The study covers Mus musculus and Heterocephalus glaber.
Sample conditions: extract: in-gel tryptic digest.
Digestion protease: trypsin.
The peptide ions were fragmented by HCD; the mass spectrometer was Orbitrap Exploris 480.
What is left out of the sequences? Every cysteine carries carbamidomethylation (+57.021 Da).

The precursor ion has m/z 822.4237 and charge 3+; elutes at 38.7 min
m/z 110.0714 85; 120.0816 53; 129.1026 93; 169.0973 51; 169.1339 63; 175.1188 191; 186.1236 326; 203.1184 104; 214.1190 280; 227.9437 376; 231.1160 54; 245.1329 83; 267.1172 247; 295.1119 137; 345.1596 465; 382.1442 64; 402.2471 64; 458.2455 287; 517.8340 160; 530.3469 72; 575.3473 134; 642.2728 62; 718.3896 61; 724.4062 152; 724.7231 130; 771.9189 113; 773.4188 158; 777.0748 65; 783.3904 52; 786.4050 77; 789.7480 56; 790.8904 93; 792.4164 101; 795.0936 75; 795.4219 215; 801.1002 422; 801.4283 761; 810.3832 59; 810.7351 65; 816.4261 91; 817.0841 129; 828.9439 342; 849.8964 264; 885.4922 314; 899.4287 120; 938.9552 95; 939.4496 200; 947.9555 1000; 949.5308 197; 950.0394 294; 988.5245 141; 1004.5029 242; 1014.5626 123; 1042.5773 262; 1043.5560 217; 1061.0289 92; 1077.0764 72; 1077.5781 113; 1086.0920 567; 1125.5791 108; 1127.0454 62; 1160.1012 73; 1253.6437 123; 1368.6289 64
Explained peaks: {"y1 +R": 175.1188, "y9^2": 517.8340, "y10^2 +D": 575.3473, "y13^2 +YTE": 771.9189, "y14^2 +N": 828.9439, "y15^2 +I": 885.4922, "y16^2 +K": 949.5308, "y18^2 +GE": 1042.5773, "y19^2 +S": 1086.0920, "y20^3 +F": 773.4188, "b2 +M(+15.99)F": 295.1119, "b3 +S": 382.1442, "b17^2": 1004.5029, "y19-H2O^2": 1077.0764, "y19-NH3^2": 1077.5781, "a2": 267.1172, "prec-CH4SO^3": 801.1002, "prec-H2O^3": 816.4261, "Imm-H": 110.0714, "Imm-F": 120.0816, "prec-CH4SO^3 isotope": 801.4283, "y16^2 isotope": 950.0394}
Best candidate: M(+15.99)FSGEKINYTEDRAVLHVALR
P(correct): 0.99
Error: -1.6 ppm
Intensity explained: 44%
Bonds covered: 11 of 20
Order not fixed by the main ion series: G4-E5, Y9-E11, R13-H17, V18-L20